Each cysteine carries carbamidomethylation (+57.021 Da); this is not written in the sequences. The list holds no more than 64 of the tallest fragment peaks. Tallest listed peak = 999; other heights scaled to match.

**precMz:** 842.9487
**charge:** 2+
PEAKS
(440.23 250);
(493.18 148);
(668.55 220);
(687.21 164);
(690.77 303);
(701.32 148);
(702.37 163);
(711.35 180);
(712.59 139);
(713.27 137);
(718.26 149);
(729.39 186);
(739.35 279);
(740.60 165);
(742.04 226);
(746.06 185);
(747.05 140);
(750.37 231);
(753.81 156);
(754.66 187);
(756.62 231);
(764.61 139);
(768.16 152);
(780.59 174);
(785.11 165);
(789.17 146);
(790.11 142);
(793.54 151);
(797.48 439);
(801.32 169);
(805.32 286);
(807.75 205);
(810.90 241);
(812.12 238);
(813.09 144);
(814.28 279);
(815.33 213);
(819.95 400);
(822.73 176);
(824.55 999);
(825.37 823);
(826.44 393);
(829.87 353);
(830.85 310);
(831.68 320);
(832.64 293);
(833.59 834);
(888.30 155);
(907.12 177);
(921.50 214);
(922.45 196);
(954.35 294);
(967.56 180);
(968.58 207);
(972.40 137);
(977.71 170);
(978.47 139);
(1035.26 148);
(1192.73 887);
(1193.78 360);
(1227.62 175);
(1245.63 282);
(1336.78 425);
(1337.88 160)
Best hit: NAYGSPSSPLLSAPPVK (very likely)
Calculated monoisotopic mass: 1683.8832 Da
Precursor mass error: -0.2 ppm
Intensity explained: 30%
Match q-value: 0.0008
Protein: Thylakoid lumenal protein TL20.3, chloroplastic (KP509_20G040100, A0A8T2SHX8)
Species: Ceratopteris richardii
Neutral mass: 1683.883 Da
Order not shown by the fragments: N1-Y3, G4-S5, P6-S8, L11-A13, P14-K17
Marked peaks:
440.23 → y4
493.18 → b5
711.35 → y7
824.55 → y8
833.59 → precursor-18^2
921.50 → y9
1192.73 → y12
1193.78 → y12 iso1
1227.62 → b13-18
1245.63 → b13
1336.78 → y14
1337.88 → y14 iso1

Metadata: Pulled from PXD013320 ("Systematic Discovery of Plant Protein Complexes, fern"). The sample originates from Ceratopteris richardii. Protease: trypsin. These spectra were measured on Orbitrap Fusion. The fragment scans are low resolution (about ±0.5 m/z).